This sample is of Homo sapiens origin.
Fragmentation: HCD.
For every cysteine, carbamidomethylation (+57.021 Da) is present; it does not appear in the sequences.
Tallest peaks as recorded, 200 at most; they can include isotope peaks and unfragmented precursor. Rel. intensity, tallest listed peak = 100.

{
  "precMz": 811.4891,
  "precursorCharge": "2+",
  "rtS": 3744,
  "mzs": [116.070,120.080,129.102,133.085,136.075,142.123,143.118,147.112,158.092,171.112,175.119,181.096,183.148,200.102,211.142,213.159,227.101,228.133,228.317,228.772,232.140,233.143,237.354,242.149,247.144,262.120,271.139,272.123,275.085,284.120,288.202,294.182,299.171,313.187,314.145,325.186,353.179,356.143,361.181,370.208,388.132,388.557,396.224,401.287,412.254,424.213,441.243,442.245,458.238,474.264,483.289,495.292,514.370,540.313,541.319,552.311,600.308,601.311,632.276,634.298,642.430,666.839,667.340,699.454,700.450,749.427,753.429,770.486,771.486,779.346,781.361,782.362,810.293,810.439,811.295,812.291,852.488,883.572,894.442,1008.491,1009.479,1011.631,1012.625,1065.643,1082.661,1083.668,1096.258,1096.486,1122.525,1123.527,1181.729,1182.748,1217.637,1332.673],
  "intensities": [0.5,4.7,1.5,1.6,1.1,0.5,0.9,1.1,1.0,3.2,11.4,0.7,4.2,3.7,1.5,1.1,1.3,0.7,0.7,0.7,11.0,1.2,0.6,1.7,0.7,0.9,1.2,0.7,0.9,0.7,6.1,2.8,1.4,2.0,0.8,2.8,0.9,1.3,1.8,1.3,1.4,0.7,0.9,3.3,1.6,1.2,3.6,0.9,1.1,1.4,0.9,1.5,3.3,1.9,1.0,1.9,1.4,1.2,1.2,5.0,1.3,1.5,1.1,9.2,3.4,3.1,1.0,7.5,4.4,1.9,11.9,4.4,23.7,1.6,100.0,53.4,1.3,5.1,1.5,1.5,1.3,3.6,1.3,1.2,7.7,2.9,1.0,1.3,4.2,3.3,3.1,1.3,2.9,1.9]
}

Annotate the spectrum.
143.118  a2
158.092  y1-17
171.112  b2
175.119  y1
200.102  int. AQ
242.149  b3
271.139  int. AQA
288.202  y2
299.171  int. VAQ
313.187  int. AQL
353.179  b4-17
370.208  b4
401.287  y3
412.254  int. VAQL
424.213  b5-17
441.243  b5
442.245  b5 13C
514.370  y4
540.313  b6
541.319  b6 13C
642.430  y5
699.454  y6
770.486  y7
771.486  y7 13C
852.488  b9
883.572  y8
1011.631  y9
1012.625  y9 13C
1065.643  y10-17
1082.661  y10
1083.668  y10 13C
1181.729  y11

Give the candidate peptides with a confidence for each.
AVAQAVAQLAGQLLIR (0.99)